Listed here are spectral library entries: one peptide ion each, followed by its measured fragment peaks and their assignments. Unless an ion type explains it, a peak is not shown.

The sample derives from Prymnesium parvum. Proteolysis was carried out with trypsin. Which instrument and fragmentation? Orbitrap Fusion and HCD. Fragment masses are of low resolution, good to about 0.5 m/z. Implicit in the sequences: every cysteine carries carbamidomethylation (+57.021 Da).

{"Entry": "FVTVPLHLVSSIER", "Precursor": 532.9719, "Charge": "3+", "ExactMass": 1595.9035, "peak_list": [[175.06, 35, "y1"], [219.16, 100, "a2"], [247.15, 18, "b2"], [348.19, 23, "b3"], [470.71, 38, "y8 2+"], [575.84, 38, "y10 2+"], [591.37, 15, "y5"], [625.39, 12, "y11 2+"], [690.46, 43, "y6"], [803.49, 30, "y7"]]}
Probability correct: 99%

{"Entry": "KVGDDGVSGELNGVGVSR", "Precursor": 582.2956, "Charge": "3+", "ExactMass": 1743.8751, "peak_list": [[143.11, 21, "b3 2+"], [157.12, 20, "y1-H2O"], [175.09, 30, "y1"], [228.11, 18, "b2"], [383.15, 15, "b4-NH3"], [418.18, 100, "y4"], [517.20, 28, "y5"], [574.26, 26, "y6"], [671.26, 42, "b7"], [688.41, 75, "y7"], [815.37, 18, "b9"], [944.52, 59, "b10"]]}
Probability correct: 99%

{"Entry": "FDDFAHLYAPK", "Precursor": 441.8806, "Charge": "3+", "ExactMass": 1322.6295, "peak_list": [[120.06, 100, "imm(F)"], [129.16, 12, "y1-H2O"], [136.13, 9, "imm(Y)"], [147.10, 9, "y1"], [226.14, 4, "y2-H2O"], [235.10, 7, "a2"], [244.12, 15, "y2"], [315.25, 4, "y3"], [364.73, 3, "y6 2+"], [478.35, 2, "y4"], [525.22, 5, "b4"], [591.32, 4, "y5"]]}
Probability correct: 99%